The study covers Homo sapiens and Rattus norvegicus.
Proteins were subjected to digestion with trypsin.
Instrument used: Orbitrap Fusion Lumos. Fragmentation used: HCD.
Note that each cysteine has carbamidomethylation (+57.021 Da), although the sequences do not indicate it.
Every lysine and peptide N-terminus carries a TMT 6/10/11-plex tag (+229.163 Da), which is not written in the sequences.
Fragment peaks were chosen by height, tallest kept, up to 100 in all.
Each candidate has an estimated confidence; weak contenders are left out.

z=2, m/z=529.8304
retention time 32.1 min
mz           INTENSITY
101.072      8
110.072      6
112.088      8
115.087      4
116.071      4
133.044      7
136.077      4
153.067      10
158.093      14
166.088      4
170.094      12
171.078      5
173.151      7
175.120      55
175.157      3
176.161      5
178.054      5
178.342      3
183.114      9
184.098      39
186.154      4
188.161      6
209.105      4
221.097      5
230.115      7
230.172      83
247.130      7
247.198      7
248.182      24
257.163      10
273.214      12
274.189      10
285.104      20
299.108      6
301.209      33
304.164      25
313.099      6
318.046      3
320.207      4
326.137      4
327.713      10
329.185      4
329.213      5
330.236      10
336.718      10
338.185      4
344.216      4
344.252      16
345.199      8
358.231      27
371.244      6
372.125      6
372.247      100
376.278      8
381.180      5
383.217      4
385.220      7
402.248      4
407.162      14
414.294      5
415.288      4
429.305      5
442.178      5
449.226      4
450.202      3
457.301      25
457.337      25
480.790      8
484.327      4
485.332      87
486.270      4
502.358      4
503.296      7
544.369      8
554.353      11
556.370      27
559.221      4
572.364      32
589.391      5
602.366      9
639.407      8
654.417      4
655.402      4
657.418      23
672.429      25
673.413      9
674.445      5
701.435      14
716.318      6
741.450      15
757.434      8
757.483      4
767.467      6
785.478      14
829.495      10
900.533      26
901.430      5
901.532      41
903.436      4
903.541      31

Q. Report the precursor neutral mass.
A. 1057.646 Da; that is (m/z − 1.00728) times 2.

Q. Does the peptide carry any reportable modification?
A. No, there is none to report.

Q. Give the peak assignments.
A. 175.120 y1 +R | 274.189 y2 +V | 402.248 y3 +Q | 503.296 y4 +T | 602.366 y5 +V | 701.435 y6 +V | 358.231 b1 +Q | 457.301 b2 +V | 556.370 b3 +V | 657.418 b4 +T | 785.478 b5 +Q | 158.093 y1-NH3 | 257.163 y2-NH3 | 385.220 y3-NH3 | 486.270 y4-NH3 | 639.407 b4-H2O | 767.467 b5-H2O | 330.236 a1 | 429.305 a2 | 757.483 a5 | 329.185 int. VTQ | 101.072 Q immonium | 112.088 R-NH3 immonium | 230.172 tag ion

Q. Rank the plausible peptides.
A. QVVTQVR
Assignment confidence: 99%